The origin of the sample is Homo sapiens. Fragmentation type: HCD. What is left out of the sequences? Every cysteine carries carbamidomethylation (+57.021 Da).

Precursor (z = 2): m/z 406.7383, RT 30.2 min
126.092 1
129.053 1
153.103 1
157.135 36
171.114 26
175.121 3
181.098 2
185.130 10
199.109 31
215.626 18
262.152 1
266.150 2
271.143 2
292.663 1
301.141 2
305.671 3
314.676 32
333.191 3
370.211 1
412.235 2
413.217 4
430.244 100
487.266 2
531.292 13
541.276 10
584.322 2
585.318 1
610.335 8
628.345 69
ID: ALPTPASR, 0.99
Modifications: none
Theoretical neutral mass: 811.4552 Da
Error: +8.4 ppm
Matched intensity: 94%
Bonds covered: 6 of 7
Protein's organism: Homo sapiens
Neutral mass: 811.462 Da
Order not shown by the fragments: A1-L2
Peak labels: a2 = 157.135 | int(PT-CO) = 171.114 | y1 = 175.121 | int(PT-H2O) = 181.098 | b2 = 185.130 | int(PT) = 199.109 | y4++ = 215.626 | y2 = 262.152 | y5++ = 266.150 | y6-H2O++ = 305.671 | y6++ = 314.676 | y3 = 333.191 | y4-H2O = 412.235 | y4-NH3 = 413.217 | y4 = 430.244 | y5 = 531.292 | y6-H2O = 610.335 | y6 = 628.345